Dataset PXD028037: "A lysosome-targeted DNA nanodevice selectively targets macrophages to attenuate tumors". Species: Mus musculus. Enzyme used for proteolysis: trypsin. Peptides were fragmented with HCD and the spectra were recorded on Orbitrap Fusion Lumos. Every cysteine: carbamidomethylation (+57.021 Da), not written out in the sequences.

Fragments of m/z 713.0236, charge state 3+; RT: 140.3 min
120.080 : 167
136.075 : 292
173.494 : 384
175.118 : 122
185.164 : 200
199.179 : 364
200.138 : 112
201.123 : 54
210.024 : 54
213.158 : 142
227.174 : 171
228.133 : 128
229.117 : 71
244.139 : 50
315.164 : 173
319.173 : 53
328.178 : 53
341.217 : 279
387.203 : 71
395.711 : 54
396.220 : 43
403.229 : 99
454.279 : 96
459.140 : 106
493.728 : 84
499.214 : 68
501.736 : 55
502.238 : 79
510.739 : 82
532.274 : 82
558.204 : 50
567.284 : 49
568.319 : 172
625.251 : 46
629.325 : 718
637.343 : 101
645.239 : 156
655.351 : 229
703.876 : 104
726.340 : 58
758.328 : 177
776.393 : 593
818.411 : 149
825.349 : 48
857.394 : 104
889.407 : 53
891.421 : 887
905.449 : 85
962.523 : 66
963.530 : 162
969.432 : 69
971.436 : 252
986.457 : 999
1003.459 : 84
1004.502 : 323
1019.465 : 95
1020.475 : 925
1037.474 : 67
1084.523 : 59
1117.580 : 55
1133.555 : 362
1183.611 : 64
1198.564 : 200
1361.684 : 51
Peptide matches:
* RSPLNSYSDLIDFPEVER: 0.99
Elemental formula: C94H145N25O32 | Mass error: +0.1 ppm | Bond coverage: 14 of 17 | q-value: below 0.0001 | Observed mass: 2136.049 Da
Ion assignments:
120.080 : 167 = imm. F
136.075 : 292 = imm. Y
173.494 : 384 = n/a
175.118 : 122 = y1
185.164 : 200 = n/a
199.179 : 364 = internal LI-CO
200.138 : 112 = internal LN-CO
201.123 : 54 = internal DL-CO
210.024 : 54 = n/a
213.158 : 142 = n/a
227.174 : 171 = internal LI
228.133 : 128 = internal LN
229.117 : 71 = internal DL
244.139 : 50 = b2
315.164 : 173 = y5 2+
319.173 : 53 = b6-H2O 2+
328.178 : 53 = b6 2+
341.217 : 279 = n/a
387.203 : 71 = n/a
395.711 : 54 = n/a
396.220 : 43 = n/a
403.229 : 99 = y3
454.279 : 96 = b4
459.140 : 106 = n/a
493.728 : 84 = n/a
499.214 : 68 = n/a
501.736 : 55 = b9-H2O 2+
502.238 : 79 = n/a
510.739 : 82 = b9 2+
532.274 : 82 = y4
558.204 : 50 = n/a
567.284 : 49 = b10 2+
568.319 : 172 = b5
625.251 : 46 = n/a
629.325 : 718 = y5
637.343 : 101 = b6-H2O
645.239 : 156 = n/a
655.351 : 229 = b6
703.876 : 104 = n/a
726.340 : 58 = n/a
758.328 : 177 = n/a
776.393 : 593 = y6
818.411 : 149 = b7
825.349 : 48 = n/a
857.394 : 104 = n/a
889.407 : 53 = n/a
891.421 : 887 = y7
905.449 : 85 = b8
962.523 : 66 = n/a
963.530 : 162 = n/a
969.432 : 69 = n/a
971.436 : 252 = n/a
986.457 : 999 = n/a
1003.459 : 84 = b9-NH3
1004.502 : 323 = y8
1019.465 : 95 = n/a
1020.475 : 925 = b9
1037.474 : 67 = n/a
1084.523 : 59 = n/a
1117.580 : 55 = y9
1133.555 : 362 = b10
1183.611 : 64 = n/a
1198.564 : 200 = n/a
1361.684 : 51 = b12